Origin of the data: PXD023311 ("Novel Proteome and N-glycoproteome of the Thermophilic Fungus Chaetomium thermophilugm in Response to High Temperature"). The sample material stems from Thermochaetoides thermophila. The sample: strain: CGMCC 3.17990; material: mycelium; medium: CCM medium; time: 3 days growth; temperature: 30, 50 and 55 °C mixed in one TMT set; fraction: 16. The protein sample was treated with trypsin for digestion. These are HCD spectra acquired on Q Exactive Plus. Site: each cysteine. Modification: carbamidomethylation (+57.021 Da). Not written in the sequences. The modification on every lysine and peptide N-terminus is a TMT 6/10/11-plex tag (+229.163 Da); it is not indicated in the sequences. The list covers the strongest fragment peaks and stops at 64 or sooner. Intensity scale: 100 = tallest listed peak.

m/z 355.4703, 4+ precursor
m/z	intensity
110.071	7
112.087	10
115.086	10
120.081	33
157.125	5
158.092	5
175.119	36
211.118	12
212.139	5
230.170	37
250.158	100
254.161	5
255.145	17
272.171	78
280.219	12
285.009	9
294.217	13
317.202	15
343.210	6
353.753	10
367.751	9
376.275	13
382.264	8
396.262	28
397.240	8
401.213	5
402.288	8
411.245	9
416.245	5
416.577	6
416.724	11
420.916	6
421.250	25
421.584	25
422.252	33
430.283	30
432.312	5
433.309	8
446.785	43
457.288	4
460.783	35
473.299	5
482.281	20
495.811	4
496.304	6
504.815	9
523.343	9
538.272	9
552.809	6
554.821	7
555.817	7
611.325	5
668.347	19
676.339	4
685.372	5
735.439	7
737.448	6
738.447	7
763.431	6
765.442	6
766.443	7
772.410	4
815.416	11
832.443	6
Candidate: KFGEARPR [0.99]
Calculated monoisotopic mass: 1417.8560 Da; Mass error: -2.7 ppm; Bonds covered: 7 of 7; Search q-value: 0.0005; Species: Chaetomium thermophilum; Precursor neutral mass: 1417.852 Da
Annotation:
250.158 y4^2+
272.171 y2
230.170 tag ion
175.119 y1
460.783 b4^2+
120.081 imm(F)
396.262 b3^2+
482.281 y4-NH3
668.347 y6-NH3
255.145 y2-NH3
294.217 b1^2+
815.416 y7-NH3
416.724 y7^2+
112.087 imm(R-NH3)
411.245 y3-NH3
367.751 b2^2+
832.443 y7
496.304 b5^2+
158.092 y1-NH3
611.325 y5-NH3
254.161 y2-H2O
685.372 y6